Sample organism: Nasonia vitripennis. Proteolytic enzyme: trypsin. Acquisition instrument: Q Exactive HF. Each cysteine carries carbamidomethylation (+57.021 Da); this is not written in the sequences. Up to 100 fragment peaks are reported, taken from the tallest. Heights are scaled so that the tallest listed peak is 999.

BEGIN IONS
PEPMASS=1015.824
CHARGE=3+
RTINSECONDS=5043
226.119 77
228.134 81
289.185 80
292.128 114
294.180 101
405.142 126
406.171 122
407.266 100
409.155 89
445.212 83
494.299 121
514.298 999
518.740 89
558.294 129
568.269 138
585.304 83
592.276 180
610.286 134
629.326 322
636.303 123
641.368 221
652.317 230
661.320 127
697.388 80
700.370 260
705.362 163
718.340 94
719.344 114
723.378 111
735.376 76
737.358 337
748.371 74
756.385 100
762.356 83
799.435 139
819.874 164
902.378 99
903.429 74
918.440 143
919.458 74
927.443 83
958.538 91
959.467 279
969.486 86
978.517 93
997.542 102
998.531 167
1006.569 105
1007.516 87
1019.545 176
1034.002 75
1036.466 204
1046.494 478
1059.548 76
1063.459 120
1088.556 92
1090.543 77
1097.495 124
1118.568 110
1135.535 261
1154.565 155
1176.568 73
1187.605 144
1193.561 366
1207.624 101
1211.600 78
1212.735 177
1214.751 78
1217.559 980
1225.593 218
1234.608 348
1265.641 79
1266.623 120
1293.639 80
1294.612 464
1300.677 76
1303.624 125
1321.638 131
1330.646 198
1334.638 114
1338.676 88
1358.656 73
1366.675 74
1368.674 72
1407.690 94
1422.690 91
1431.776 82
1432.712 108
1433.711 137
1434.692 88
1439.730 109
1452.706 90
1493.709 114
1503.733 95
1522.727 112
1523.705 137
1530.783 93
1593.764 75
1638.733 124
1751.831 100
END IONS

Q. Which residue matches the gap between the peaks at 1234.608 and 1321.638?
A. The gap equals 87.030 and corresponds to serine (S), which has a residue mass of 87.032.

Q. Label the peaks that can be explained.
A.
m/z 514.298: y5
m/z 1046.494: y10
m/z 1294.612: y12
m/z 1193.561: y11
m/z 1234.608: b13
m/z 737.358: b8
m/z 629.326: y6
m/z 959.467: y9
m/z 1135.535: b12
m/z 700.370: y7
m/z 652.317: b14-H2O(2+)
m/z 1036.466: b11
m/z 819.874: b17(2+)
m/z 799.435: y8
m/z 568.269: b12(2+)
m/z 1523.705: b16
m/z 1321.638: b14
m/z 661.320: b14(2+)
m/z 405.142: int(SMAD)
m/z 1303.624: b14-H2O
m/z 1097.495: y21-H2O(2+)
m/z 1638.733: b17
m/z 636.303: b7
m/z 719.344: b8-H2O
m/z 1522.727: y14
m/z 1751.831: b18
m/z 1407.690: y13
m/z 1452.706: b15
m/z 518.740: b11(2+)
m/z 1434.692: b15-H2O
m/z 762.356: b16(2+)
m/z 289.185: y3
m/z 1293.639: a14
m/z 226.119: int(PQ)
m/z 1593.764: y15
m/z 903.429: b10-H2O

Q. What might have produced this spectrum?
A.
* AGAEHGLTPSDVVSMADITFSCVADPQAAK	highly likely

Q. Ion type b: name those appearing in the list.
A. b7, b8, b11, b12, b13, b14, b15, b16, b17 and b18.